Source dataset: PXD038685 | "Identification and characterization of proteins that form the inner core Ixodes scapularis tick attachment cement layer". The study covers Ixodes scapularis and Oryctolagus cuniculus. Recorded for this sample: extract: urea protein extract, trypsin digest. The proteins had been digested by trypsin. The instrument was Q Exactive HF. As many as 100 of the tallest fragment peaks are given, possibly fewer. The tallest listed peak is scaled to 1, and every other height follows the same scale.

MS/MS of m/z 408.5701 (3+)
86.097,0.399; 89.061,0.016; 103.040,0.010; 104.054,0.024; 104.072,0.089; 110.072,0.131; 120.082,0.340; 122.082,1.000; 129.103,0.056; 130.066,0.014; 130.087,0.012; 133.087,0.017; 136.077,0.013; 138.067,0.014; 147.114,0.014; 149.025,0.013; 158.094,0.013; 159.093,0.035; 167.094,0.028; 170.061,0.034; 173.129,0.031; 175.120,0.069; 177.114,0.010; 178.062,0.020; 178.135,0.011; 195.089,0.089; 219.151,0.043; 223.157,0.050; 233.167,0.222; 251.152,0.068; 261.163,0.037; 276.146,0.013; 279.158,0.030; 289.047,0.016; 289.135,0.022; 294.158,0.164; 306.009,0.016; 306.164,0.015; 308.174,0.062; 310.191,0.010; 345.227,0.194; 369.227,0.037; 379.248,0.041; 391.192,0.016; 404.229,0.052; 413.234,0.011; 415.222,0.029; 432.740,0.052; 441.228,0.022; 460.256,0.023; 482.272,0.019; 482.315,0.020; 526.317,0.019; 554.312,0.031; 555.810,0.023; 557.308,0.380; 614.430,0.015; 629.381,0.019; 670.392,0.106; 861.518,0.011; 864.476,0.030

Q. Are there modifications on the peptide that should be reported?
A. No modifications to list.

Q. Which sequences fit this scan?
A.
1) LFVGHLPDGLR (confidence 99%)

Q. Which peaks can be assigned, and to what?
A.
- 86.097: immonium L/I
- 110.072: immonium H
- 120.082: immonium F
- 158.094: y1-17
- 167.094: GH-28 internal
- 175.120: y1
- 195.089: GH internal
- 223.157: HL-28 internal
- 233.167: a2
- 251.152: HL internal
- 261.163: b2
- 279.158: y5(2+)
- 294.158: VGH internal
- 308.174: GHL internal
- 345.227: y3
- 404.229: y7(2+)
- 432.740: y8(2+)
- 441.228: FVGH internal
- 460.256: y4
- 482.272: y9(2+)
- 526.317: a5
- 554.312: b5
- 555.810: y10(2+)
- 557.308: y5
- 670.392: y6
- 864.476: y8

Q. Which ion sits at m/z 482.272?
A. The m/z 482.272 peak is y9(2+), meaning the last 9 residues (VGHLPDGLR), charge 2+.